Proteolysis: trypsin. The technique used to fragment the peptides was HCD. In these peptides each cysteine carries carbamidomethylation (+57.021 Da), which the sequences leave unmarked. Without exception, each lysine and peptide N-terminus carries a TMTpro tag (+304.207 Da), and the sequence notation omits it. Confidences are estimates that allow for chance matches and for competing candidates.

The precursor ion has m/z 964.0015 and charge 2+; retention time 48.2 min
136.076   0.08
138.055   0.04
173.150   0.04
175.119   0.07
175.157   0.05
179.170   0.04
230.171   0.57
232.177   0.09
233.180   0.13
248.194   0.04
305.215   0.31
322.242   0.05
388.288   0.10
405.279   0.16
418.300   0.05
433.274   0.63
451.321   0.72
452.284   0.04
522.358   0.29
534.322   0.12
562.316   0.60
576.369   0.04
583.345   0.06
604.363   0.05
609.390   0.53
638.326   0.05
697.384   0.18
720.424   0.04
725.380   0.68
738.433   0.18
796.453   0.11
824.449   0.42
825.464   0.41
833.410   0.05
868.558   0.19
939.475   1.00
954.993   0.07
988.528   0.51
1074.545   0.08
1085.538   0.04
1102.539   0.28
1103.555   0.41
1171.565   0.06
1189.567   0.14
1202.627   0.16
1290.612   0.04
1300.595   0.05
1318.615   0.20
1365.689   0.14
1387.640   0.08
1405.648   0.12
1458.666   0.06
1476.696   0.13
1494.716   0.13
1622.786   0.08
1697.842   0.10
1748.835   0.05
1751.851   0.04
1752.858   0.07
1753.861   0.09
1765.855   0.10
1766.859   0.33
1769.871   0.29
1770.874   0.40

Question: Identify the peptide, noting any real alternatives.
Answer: QEYVDYSESAK - 99%

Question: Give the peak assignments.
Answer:
* 939.475 = b5
* 451.321 = y1
* 725.380 = b3
* 433.274 = b1
* 562.316 = b2
* 609.390 = y3
* 988.528 = y6
* 824.449 = b4
* 825.464 = y5
* 1103.555 = y7
* 305.215 = cleaved tag
* 522.358 = y2
* 1102.539 = b6
* 1318.615 = b8
* 697.384 = a3
* 738.433 = y4
* 1202.627 = y8
* 405.279 = a1
* 1365.689 = y9
* 1189.567 = b7
* 1476.696 = b10
* 1405.648 = b9
* 534.322 = a2
* 796.453 = a4
* 1074.545 = a6
* 1387.640 = b9-H2O
* 136.076 = imm(Y)
* 954.993 = parent-H2O++
* 1171.565 = b7-H2O
* 1458.666 = b10-H2O
* 1300.595 = b8-H2O
* 1085.538 = y7-H2O
* 1290.612 = a8
* 720.424 = y4-H2O

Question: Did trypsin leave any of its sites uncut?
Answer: Zero missed sites.

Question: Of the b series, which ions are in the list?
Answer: b1, b2, b3, b4, b5, b6, b7, b8, b9 and b10.